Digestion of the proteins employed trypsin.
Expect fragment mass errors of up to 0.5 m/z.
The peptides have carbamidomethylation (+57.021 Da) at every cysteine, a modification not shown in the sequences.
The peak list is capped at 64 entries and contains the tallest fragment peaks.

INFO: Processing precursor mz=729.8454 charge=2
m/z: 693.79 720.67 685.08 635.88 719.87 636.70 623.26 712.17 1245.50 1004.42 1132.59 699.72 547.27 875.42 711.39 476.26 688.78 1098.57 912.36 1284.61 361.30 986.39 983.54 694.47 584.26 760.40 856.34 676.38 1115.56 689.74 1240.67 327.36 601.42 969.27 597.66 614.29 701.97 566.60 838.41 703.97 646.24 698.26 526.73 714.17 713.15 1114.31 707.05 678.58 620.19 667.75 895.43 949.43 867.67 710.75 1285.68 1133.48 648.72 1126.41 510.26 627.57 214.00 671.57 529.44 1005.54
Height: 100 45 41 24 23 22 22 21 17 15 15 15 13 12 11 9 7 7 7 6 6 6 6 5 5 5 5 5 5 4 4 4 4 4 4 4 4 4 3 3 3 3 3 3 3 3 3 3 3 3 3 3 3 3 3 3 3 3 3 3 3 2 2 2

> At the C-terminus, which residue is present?
R = arginine.

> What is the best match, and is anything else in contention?
NVLQEDNVADGER - 99%

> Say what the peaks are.
| m/z | ion |
|---|---|
| 327.36 | b3 |
| 361.30 | y3 |
| 476.26 | y4 |
| 547.27 | y5 |
| 584.26 | b5 |
| 623.26 | y11^2 |
| 720.67 | parent-H2O^2 |
| 760.40 | y7 |
| 875.42 | y8 |
| 895.43 | b8-NH3 |
| 912.36 | b8 |
| 983.54 | b9 |
| 986.39 | y9-H2O |
| 1004.42 | y9 |
| 1005.54 | y9 13C |
| 1098.57 | b10 |
| 1115.56 | y10-NH3 |
| 1132.59 | y10 |
| 1133.48 | y10 13C |
| 1245.50 | y11 |
| 1284.61 | b12 |
| 1285.68 | b12 13C |

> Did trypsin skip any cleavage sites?
No missed sites.